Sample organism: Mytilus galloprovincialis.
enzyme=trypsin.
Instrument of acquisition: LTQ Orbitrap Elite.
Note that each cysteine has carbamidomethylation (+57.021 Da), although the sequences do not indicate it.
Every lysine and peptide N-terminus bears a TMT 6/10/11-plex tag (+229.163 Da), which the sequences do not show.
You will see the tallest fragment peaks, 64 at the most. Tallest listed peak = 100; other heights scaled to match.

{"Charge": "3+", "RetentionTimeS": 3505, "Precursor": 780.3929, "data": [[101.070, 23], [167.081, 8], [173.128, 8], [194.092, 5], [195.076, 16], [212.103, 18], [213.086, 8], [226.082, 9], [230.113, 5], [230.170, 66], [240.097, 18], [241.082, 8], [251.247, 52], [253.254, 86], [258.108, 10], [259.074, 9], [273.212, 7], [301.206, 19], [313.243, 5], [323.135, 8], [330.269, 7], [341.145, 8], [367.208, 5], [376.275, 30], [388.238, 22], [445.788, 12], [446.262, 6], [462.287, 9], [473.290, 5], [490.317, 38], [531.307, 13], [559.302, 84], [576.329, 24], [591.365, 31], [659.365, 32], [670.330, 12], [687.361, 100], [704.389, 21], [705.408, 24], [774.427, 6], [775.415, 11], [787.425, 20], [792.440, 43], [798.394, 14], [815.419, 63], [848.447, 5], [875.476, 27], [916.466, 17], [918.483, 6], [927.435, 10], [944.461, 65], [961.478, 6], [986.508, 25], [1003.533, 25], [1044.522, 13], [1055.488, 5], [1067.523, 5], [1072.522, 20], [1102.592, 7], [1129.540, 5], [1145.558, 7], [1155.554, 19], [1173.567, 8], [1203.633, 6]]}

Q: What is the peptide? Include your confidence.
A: ASGNQQEQTVQM(ox)SNTNK [0.99]

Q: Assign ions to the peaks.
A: 687.361 (b5) | 559.302 (b4) | 230.170 (cleaved tag) | 944.461 (b7) | 815.419 (b6) | 792.440 (y5) | 490.317 (y2) | 659.365 (a5) | 591.365 (y3) | 376.275 (y1) | 875.476 (y6-64) | 1003.533 (y7-64) | 705.408 (y4) | 101.070 (imm Q) | 388.238 (b2) | 787.425 (a6) | 1072.522 (b8) | 301.206 (b1) | 1155.554 (b9-18) | 212.103 (internal QT-18) | 240.097 (internal QE-18) | 916.466 (a7) | 798.394 (b6-17) | 531.307 (a4) | 1044.522 (a8) | 670.330 (b5-17) | 775.415 (y5-17) | 258.108 (internal QE) | 927.435 (b7-17) | 1173.567 (b9) | 273.212 (a1) | 774.427 (y5-18) | 1067.523 (y7) | 230.113 (internal QT) | 1055.488 (b8-17) | 473.290 (y2-17)

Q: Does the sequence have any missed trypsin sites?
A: No.

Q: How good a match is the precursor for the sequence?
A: We calculate m/z 780.3936, so the error is -0.9 ppm.